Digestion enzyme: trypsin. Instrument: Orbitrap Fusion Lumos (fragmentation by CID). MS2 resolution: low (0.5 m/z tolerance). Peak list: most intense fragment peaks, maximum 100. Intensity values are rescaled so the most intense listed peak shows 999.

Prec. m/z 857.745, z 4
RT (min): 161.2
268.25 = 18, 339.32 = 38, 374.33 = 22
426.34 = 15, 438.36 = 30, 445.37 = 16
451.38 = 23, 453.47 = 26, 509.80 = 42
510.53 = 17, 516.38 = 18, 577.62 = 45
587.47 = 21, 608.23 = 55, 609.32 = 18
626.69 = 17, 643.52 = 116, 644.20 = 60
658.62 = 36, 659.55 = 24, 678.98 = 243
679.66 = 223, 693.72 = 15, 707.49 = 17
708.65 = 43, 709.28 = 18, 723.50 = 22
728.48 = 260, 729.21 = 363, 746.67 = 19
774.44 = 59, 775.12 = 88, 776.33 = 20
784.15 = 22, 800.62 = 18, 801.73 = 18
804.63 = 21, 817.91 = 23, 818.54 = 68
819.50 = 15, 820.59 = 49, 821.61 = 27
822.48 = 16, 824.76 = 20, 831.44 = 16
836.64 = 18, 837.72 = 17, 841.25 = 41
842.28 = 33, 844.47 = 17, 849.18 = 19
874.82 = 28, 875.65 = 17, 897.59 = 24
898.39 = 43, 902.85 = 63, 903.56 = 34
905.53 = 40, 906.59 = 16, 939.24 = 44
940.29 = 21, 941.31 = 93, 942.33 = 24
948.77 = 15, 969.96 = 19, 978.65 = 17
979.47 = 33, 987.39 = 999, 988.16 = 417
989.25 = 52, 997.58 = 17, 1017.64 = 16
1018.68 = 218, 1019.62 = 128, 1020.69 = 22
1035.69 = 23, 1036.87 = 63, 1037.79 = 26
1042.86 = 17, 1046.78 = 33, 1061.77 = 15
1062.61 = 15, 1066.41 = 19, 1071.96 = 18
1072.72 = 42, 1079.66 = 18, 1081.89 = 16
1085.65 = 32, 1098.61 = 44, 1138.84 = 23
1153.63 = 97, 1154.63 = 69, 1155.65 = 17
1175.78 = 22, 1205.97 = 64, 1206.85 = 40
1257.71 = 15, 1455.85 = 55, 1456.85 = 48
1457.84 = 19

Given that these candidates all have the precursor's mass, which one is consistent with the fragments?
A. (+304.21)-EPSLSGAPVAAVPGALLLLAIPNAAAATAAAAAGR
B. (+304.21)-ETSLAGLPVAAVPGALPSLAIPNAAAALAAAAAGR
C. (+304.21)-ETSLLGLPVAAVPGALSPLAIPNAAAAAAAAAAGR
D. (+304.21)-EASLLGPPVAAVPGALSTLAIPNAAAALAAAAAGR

Option C: (+304.21)-ETSLLGLPVAAVPGALSPLAIPNAAAAAAAAAAGR. Totals of matched b and y ions: 8 for A, 7 for B, 20 for C and 11 for D.

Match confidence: 0.99
Peak assignments:
374.33,y4
587.47,y7
643.52,b10^2
678.98,b11^2
728.48,b12^2
729.21,y9
774.44,y18^2
817.91,y19^2
905.53,b6
906.59,b6+i
941.31,b17^2
987.39,y23^2
1018.68,b7
1019.62,b7+i
1153.63,y14
1154.63,y14+i
1205.97,y28^2
1455.85,b12